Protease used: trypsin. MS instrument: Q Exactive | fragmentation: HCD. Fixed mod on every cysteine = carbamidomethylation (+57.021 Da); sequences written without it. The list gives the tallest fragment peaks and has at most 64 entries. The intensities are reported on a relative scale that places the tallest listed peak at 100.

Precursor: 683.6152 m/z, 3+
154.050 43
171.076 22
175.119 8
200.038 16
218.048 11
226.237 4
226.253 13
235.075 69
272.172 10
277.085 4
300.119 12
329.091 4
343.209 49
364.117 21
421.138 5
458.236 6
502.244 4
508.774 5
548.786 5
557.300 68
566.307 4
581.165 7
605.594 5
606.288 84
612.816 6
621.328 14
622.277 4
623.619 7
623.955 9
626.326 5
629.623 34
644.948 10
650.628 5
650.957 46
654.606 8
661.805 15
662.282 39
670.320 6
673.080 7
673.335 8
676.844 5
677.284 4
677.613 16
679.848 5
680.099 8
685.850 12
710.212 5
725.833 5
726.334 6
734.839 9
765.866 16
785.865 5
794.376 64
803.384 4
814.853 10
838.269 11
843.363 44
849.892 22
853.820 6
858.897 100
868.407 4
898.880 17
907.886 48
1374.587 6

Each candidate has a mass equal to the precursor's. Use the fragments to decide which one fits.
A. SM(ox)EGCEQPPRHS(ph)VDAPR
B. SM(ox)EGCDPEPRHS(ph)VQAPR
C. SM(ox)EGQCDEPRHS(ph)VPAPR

SM(ox)EGCEQPPRHS(ph)VDAPR, listed as A. A count of matched b and y ions gives 18 for A, 12 for B and 10 for C.

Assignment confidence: very high
Matched peaks: 171.08 [b2-CH4SO]; 175.12 [y1]; 235.08 [b2]; 272.17 [y2]; 277.09 [M(ox)E internal]; 300.12 [b3-CH4SO]; 343.21 [y3]; 364.12 [b3]; 421.14 [b4]; 458.24 [y4]; 508.77 [y9-H3PO4++]; 557.30 [y5]; 581.17 [b5]; 605.59 [y15+++]; 606.29 [y10++]; 621.33 [y11-H3PO4++]; 626.33 [y6-H3PO4]; 650.96 [prec-H3PO4+++]; 654.61 [y16+++]; 661.81 [y11-NH3++]; 662.28 [prec-CH4SO+++]; 670.32 [y11++]; 677.61 [prec-H2O+++]; 685.85 [y12-H3PO4++]; 710.21 [b6]; 725.83 [y12-H2O++]; 726.33 [y12-H2O++ iso1]; 734.84 [y12++]; 765.87 [y13-H3PO4++]; 794.38 [y14-H3PO4++]; 814.85 [y13++]; 838.27 [b7]; 843.36 [y14++]; 853.82 [b14++]; 858.90 [y15-H3PO4++]; 898.88 [y15-H2O++]; 907.89 [y15++]